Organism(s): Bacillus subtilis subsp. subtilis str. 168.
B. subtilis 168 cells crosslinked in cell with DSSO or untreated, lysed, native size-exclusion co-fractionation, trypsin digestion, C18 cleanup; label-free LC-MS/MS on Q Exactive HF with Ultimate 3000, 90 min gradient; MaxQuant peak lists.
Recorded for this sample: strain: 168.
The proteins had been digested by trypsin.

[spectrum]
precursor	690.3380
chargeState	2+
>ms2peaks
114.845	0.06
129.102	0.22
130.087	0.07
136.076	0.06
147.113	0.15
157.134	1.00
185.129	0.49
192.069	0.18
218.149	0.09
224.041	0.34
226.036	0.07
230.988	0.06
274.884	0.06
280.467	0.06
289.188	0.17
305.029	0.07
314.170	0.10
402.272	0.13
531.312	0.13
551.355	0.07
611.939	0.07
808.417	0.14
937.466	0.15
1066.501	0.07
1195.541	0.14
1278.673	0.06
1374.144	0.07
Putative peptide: ALEEENYELAAK (confident)
Molecular formula: C60H94N14O23; Theoretical neutral mass: 1378.6616 Da; Precursor error: -0.1 ppm; Cleavages seen: 9 of 11; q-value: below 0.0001; Protein's organism: Bacillus subtilis
Labelled peaks: 129.102 [y1-H2O], 130.087 [y1-NH3], 136.076 [imm. Y], 147.113 [y1], 157.134 [a2], 185.129 [b2], 218.149 [y2], 289.188 [y3], 314.170 [b3], 402.272 [y4], 531.312 [y5], 808.417 [y7], 937.466 [y8], 1066.501 [y9], 1195.541 [y10]